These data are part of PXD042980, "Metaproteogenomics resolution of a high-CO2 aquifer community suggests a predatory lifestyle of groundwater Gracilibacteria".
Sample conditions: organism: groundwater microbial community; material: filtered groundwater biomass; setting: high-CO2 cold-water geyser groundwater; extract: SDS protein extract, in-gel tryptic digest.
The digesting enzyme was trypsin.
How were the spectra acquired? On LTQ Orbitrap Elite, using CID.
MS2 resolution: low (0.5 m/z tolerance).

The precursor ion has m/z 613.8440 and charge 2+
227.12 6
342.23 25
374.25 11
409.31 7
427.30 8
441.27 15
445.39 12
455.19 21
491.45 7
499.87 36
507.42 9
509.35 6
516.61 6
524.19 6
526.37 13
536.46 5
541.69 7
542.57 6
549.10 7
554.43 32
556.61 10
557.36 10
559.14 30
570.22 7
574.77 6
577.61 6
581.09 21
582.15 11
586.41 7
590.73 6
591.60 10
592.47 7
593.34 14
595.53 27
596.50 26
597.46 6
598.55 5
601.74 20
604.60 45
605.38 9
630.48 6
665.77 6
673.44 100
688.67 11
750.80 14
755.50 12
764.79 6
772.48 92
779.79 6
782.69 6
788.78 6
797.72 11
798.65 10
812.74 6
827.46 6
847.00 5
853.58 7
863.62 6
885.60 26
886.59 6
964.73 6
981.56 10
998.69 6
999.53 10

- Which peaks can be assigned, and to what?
  - 342.23: b3+
- 374.25: y3+
- 427.30: y4-H2O+ or a4+
- 445.39: y4+
- 499.87: y9++
- 536.46: b5-H2O+
- 554.43: b5+
- 604.60: precursor-H2O++
- 673.44: y6+
- 755.50: y7-NH3+
- 772.48: y7+
- 853.58: b8+
- 885.60: y8+
- 886.59: y8+ 13C
- 981.56: b9+
- 998.69: y9+

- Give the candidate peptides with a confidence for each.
  IDLLVNNAQAR - 0.99

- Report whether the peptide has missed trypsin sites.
  None present.

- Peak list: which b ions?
  b3, b5, b8 and b9.

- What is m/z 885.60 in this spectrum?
  mz=885.60; ion=y8+; description=the last 8 residues (LVNNAQAR), charge 1+